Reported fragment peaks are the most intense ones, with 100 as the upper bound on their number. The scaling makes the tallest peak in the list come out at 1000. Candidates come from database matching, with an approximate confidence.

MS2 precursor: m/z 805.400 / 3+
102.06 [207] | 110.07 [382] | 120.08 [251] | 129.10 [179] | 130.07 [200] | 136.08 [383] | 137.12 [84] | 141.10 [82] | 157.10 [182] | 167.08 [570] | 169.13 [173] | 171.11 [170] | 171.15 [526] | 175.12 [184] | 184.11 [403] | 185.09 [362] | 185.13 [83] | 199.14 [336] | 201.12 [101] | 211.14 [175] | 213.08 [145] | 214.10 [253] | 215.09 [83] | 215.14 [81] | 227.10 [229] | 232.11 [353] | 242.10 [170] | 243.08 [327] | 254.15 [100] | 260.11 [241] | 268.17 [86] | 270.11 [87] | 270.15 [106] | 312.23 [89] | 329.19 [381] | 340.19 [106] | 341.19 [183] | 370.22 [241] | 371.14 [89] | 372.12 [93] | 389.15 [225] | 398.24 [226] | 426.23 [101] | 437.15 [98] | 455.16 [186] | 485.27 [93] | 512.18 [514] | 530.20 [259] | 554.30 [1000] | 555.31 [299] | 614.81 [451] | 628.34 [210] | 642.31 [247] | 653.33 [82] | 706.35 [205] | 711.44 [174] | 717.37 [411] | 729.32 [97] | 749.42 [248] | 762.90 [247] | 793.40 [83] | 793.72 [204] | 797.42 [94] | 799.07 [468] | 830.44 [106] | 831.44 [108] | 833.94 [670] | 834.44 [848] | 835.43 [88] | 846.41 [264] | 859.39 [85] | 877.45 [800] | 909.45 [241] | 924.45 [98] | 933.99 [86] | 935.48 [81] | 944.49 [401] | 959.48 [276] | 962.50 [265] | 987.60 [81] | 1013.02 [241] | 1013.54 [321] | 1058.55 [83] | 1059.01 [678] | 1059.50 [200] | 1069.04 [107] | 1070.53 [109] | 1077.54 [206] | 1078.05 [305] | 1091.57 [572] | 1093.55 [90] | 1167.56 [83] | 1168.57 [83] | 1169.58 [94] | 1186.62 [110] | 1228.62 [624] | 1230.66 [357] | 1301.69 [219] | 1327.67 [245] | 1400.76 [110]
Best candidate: QMETGLSPEIVHFNLYPQPGR selected as M+1
Est. probability: 0.90
Close rivals: none in contention
Mods: none
Formula: C108H165N29O32S
Calculated monoisotopic mass: 2412.1896 Da
Matched intensity: 56%
Cleavages seen: 15 of 20
Protein's organism: Homo sapiens
Measured neutral mass: 2413.178 Da (M+1 peak)
Order taken from the database: Q1-M2, P8-I10, P17-Q18, P19-G20
Fragment annotation: E immonium = 102.06 | H immonium = 110.07 | F immonium = 120.08 | Y immonium = 136.08 | internal SP-28 = 157.10 | internal SP-18 = 167.08 | internal GL = 171.11 | y1 = 175.12 | internal SP = 185.09 | internal LS = 201.12 | internal PE = 227.10 | a2 = 232.11 | b2-18 = 242.10 | b2-17 = 243.08 | b2 = 260.11 | y3 = 329.19 | internal PEI = 340.19 | b3-18 = 371.14 | b3-17 = 372.12 | b3 = 389.15 | b5-17 = 530.20 | y5 = 554.30 | y10^2 = 614.81 | y6 = 717.37 | b7-18 = 729.32 | p-18^3 = 799.07 | y7 = 830.44 | y14^2 = 833.94 | y14^2 iso1 = 834.44 | y15^2 = 877.45 | y16^2 = 933.99 | y8 = 944.49 | y17^2 = 962.50 | y18^2 = 1013.02 | y19-17^2 = 1069.04 | y19^2 = 1077.54 | y19^2 iso1 = 1078.05 | y9 = 1091.57 | b11-18 = 1167.56 | b11-17 = 1168.57 | b11-17 iso1 = 1169.58 | y10 = 1228.62 | y11 = 1327.67

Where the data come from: The sample was obtained from Homo sapiens. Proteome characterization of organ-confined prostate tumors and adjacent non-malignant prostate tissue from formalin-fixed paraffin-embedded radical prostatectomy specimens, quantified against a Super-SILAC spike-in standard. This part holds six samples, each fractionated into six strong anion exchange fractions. Sample conditions: material: prostate tissue, FFPE radical prostatectomy; method: Super-SILAC spike-in standard, Q Exactive; extract: whole cell protein extract, FASP digest, SAX fractionation. Proteins were subjected to digestion with trypsin. Fragmentation = HCD.